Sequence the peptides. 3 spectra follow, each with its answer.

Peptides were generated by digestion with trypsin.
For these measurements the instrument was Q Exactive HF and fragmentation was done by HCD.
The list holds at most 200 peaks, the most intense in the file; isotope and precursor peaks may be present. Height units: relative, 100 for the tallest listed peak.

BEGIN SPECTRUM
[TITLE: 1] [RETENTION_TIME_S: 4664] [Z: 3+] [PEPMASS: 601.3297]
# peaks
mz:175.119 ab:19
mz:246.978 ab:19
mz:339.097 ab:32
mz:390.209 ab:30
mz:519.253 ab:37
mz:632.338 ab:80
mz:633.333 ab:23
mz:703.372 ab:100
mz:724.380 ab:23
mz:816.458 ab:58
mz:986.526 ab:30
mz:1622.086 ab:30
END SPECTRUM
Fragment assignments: [(175.12, "y1"), (390.21, "y3"), (519.25, "y4"), (632.34, "y5"), (703.37, "y6"), (816.46, "y7"), (986.53, "b9")]
Peptide candidates:
* YPVDDLLAVLALESQR - 0.90
Monoisotopic mass: 1800.9622 Da; Precursor error: +2.8 ppm

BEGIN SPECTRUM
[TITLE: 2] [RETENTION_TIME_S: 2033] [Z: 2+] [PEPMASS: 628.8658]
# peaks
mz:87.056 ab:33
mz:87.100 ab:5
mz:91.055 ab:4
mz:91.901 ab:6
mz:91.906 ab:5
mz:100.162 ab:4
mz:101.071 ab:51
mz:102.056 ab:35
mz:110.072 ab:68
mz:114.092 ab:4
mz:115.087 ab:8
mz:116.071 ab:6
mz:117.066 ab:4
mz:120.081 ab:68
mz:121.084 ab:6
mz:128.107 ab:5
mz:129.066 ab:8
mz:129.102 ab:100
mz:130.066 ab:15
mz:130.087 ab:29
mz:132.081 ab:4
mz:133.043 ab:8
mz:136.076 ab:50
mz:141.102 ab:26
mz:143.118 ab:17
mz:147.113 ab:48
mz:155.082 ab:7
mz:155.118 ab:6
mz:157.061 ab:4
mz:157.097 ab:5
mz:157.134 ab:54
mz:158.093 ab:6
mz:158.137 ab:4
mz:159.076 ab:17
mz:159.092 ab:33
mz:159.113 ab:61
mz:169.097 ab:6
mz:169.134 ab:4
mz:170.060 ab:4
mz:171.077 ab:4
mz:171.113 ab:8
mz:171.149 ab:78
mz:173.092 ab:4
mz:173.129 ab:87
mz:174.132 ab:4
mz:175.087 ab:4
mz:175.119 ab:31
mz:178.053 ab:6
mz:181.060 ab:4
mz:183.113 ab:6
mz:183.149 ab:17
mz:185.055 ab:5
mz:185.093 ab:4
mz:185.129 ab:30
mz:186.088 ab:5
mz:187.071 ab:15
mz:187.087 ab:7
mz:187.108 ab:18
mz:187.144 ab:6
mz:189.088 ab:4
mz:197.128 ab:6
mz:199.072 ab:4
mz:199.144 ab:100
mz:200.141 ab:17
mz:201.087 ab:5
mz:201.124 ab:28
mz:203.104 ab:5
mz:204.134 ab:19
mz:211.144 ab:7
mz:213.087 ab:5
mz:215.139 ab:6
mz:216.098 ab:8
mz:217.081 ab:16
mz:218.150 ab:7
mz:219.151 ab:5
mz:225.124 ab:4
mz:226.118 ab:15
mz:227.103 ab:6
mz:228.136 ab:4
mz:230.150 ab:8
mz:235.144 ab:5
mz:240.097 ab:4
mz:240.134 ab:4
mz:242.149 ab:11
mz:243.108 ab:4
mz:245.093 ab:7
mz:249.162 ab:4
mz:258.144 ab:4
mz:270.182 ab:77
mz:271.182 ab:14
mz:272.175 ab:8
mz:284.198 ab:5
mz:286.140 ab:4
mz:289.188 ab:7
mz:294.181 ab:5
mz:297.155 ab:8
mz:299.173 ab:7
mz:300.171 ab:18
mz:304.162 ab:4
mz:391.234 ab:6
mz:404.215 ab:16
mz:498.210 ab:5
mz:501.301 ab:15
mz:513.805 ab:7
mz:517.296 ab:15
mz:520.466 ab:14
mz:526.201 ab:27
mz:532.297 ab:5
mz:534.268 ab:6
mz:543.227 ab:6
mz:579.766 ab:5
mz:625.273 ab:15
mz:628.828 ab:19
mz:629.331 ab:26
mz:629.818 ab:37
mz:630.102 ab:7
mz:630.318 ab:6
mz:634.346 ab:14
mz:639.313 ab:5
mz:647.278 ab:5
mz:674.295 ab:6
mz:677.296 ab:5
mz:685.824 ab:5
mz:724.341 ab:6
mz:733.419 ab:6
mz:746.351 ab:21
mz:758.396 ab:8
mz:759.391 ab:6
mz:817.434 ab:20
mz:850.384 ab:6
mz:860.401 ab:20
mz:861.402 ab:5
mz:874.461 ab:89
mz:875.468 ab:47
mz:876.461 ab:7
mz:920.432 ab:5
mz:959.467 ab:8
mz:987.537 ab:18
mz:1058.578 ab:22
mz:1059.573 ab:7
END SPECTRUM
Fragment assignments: [(147.11, "y1"), (218.15, "y2"), (289.19, "y3"), (404.22, "y4"), (517.30, "y5"), (817.43, "y9"), (874.46, "y10"), (987.54, "y11"), (1058.58, "y12"), (199.14, "b2"), (270.18, "b3"), (129.10, "y1-H2O"), (130.09, "y1-NH3"), (200.14, "y2-H2O"), (201.12, "y2-NH3"), (171.15, "a2"), (228.14, "internal IGG"), (242.15, "internal AIG"), (284.20, "internal VAI"), (299.17, "internal AIGG"), (271.18, "b3 M+1"), (875.47, "y10 M+1"), (1059.57, "y12 M+1")]
Peptide candidates:
* VVAIGGGSVLDAAK - 0.99
Monoisotopic mass: 1255.7136 Da; Precursor error: +2.7 ppm

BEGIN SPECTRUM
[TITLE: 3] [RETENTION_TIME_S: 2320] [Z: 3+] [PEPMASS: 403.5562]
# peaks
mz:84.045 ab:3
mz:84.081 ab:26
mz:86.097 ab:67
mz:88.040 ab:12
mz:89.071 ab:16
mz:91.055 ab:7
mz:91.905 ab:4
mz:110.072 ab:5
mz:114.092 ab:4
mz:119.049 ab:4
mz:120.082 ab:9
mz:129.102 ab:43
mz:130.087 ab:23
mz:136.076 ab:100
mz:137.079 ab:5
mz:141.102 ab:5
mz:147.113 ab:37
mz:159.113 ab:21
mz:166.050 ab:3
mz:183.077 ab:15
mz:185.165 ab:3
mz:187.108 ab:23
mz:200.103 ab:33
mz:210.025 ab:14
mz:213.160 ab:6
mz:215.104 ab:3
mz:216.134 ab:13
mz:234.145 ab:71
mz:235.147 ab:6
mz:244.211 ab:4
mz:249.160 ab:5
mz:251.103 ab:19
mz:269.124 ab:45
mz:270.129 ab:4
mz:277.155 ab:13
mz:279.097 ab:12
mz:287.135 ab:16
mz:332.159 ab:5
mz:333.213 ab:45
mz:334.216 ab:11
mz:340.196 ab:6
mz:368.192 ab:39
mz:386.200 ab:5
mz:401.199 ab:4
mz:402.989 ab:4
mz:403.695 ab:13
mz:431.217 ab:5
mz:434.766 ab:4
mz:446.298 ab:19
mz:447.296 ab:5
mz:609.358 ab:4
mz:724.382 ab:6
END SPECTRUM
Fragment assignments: [(147.11, "y1"), (234.15, "y2"), (333.21, "y3"), (446.30, "y4"), (609.36, "y5"), (724.38, "y6"), (200.10, "b2"), (287.14, "b3"), (386.20, "b4"), (129.10, "y1-H2O"), (130.09, "y1-NH3"), (216.13, "y2-H2O"), (183.08, "b2-NH3"), (269.12, "b3-H2O"), (368.19, "b4-H2O"), (159.11, "internal SV-CO"), (185.17, "internal LV-CO"), (187.11, "internal SV"), (213.16, "internal LV"), (215.10, "internal VD"), (249.16, "internal YL-CO"), (251.10, "internal DY-CO"), (277.16, "internal YL"), (279.10, "internal DY"), (84.05, "immonium Q-NH3"), (84.08, "immonium K-NH3"), (86.10, "immonium L/I"), (88.04, "immonium D"), (136.08, "immonium Y"), (137.08, "immonium Y M+1"), (235.15, "y2 M+1"), (270.13, "b3-H2O M+1"), (334.22, "y3 M+1")]
Peptide candidates:
* AQSVVDYLVSK - 0.99
Monoisotopic mass: 1207.6449 Da; Precursor error: +1.6 ppm